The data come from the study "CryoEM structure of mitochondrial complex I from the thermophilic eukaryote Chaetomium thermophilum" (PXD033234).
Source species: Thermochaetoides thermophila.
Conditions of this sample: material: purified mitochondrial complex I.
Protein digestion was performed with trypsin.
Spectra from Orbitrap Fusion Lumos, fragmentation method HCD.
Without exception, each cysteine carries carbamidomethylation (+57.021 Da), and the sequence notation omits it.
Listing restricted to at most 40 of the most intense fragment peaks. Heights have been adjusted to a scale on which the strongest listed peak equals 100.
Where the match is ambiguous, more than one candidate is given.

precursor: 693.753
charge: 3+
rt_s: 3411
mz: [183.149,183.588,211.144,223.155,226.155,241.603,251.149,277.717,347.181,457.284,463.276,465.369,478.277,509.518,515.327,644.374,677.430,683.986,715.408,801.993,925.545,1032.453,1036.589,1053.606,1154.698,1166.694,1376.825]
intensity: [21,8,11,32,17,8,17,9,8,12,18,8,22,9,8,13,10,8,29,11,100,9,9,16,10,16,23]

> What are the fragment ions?
183.149: int. LP-28, 211.144: int. LP, 223.155: a2, 226.155: int. PK, 251.149: b2, 347.181: b3-18, 457.284: b8^2, 463.276: y8^2, 478.277: b4, 515.327: y4, 644.374: y5, 677.430: int. PKPILQ, 715.408: y6, 925.545: y8, 1036.589: y9-17, 1053.606: y9, 1154.698: b10, 1166.694: y10, 1376.825: y12

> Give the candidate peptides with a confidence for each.
1. HINLPKPILQPLAELINR, almost certain

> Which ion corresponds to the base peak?
Ion y8 is the peak at m/z 925.545: the last 8 residues (PLAELINR), charge 1+.